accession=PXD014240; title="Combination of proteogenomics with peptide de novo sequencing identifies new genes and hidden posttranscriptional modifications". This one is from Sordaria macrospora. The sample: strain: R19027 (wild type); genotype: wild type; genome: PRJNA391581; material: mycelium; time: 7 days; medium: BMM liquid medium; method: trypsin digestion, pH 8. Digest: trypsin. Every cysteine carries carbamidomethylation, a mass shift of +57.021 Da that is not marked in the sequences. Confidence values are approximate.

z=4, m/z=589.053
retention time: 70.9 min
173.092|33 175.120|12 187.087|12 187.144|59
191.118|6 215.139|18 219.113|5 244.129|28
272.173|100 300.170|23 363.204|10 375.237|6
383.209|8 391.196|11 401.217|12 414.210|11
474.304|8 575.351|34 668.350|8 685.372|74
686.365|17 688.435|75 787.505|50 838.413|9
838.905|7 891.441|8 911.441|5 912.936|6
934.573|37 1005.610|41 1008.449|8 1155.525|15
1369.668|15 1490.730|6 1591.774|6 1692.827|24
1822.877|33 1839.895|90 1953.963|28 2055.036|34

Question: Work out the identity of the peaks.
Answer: 175.12 = y1 | 187.14 = int TL-CO | 215.14 = int TL | 272.17 = y2 | 300.17 = b2 | 383.21 = b3-H2O | 401.22 = b3 | 414.21 = int QRE | 668.35 = y5-NH3 | 685.37 = y5 | 911.44 = y14-H2O^2 | 1490.73 = y11 | 1591.77 = y12 | 1692.83 = y13 | 1822.88 = y14-NH3 | 1839.90 = y14

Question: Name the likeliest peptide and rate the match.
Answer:
* IWTLFTTLEEYRDQREPR, probability 99%
Further peaks fit a co-eluting peptide: TAAFVLTVLSR, 2+, precursor 589.35. Ions: 173.09 = b2 | 244.13 = b3 | 375.24 = y3 | 391.20 = b4 | 474.30 = y4 | 575.35 = y5 | 688.44 = y6 | 787.51 = y7 | 934.57 = y8 | 1005.61 = y9